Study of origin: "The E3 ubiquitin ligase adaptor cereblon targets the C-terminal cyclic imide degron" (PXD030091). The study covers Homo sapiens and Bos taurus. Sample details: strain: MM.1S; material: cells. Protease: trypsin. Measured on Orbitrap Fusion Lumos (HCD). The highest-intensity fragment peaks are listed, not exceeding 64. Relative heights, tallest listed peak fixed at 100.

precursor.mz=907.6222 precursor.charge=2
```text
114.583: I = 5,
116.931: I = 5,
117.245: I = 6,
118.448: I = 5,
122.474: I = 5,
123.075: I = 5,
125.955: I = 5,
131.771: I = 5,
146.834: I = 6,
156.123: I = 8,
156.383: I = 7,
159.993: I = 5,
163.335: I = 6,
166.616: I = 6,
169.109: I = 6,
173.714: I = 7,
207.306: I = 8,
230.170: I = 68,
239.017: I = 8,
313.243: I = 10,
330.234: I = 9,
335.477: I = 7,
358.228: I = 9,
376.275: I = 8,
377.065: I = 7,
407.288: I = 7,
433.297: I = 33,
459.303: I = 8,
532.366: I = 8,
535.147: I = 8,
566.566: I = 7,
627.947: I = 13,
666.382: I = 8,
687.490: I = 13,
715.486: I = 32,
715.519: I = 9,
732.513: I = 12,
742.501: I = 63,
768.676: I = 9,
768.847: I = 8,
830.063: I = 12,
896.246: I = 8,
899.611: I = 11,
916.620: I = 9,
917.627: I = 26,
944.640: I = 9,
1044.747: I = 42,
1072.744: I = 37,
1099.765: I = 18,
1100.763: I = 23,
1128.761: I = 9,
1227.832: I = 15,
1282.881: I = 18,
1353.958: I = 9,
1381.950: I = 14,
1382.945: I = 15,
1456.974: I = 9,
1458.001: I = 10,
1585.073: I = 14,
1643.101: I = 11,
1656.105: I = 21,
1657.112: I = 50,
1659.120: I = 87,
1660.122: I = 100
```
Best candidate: [TMT6plex]-QK[TMT6plex]K[TMT6plex]PLVGK[TMT6plex], 99%
PTMs: a TMT 6/10/11-plex tag on the N-terminus, a TMT 6/10/11-plex tag on K2, a TMT 6/10/11-plex tag on K3 and a TMT 6/10/11-plex tag on K8
Formula: C73[13C]16H156N16[15N]4O18
Precursor mass error: -1.4 ppm
Matched intensity: 40%
Bond coverage: 6 of 7
Organism: Homo sapiens
Residues whose order the peaks leave open: P4-L5
Ion assignments: 230.170 (cleaved tag), 330.234 (a1), 358.228 (b1), 376.275 (y1), 433.297 (y2), 532.366 (y3), 687.490 (a2), 715.486 (b2), 742.501 (y5), 1044.747 (a3), 1072.744 (b3), 1099.765 (y6), 1100.763 (y6 M+1), 1282.881 (b5), 1353.958 (a6), 1381.950 (b6), 1382.945 (b6 M+1)